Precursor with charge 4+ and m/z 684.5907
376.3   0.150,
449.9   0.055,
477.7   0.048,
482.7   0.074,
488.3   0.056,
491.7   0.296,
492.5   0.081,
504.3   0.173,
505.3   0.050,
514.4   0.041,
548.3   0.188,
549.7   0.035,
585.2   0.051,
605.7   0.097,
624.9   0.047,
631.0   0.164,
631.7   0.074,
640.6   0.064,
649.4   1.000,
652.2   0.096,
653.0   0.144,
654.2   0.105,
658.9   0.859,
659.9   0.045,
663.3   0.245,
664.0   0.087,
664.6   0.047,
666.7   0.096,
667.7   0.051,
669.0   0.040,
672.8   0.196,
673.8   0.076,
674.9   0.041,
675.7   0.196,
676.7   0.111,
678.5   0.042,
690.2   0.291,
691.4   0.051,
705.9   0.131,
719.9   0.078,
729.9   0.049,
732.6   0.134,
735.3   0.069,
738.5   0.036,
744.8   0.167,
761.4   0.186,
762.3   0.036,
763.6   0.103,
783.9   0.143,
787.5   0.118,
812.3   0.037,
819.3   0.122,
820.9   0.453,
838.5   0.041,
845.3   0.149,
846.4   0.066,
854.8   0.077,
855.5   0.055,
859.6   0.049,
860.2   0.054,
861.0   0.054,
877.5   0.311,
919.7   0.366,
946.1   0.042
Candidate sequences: {"[TMT6plex]-EENNEHLDDLQAAEHAWQK[TMT6plex]": "almost certain, 99%"}
PTMs: a TMT 6/10/11-plex tag on the N-terminus and a TMT 6/10/11-plex tag on K19 | Mass error: -0.6 ppm | Source protein: Ubiquitin carboxyl-terminal hydrolase 8 (Usp8, Q80U87) | Protein positions: 857-875 | Neutral mass: 2734.334 Da
Assigned peaks: 376.3 (y1) | 504.3 (y2) | 690.2 (y3) | 761.4 (y4) | 649.4 (y9++) | 705.9 (y10++) | 763.6 (y11++) | 820.9 (y12++) | 877.5 (y13++) | 946.1 (y14++) | 488.3 (b2) | 845.3 (b5) | 491.7 (b6++) | 548.3 (b7++) | 605.7 (b8++) | 663.3 (b9++) | 719.9 (b10++) | 783.9 (b11++) | 819.3 (b12++) | 854.8 (b13++) | 919.7 (b14++) | 658.9 (b15+++) | 505.3 (y2 M+1) | 691.4 (y3 M+1) | 762.3 (y4 M+1) | 846.4 (b5 M+1)

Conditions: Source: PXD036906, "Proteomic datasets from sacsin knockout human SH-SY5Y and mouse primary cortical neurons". The sample originates from Mus musculus. Protease for the digest: trypsin. Dissociation method: CID. Fragment tolerance: 0.5 m/z.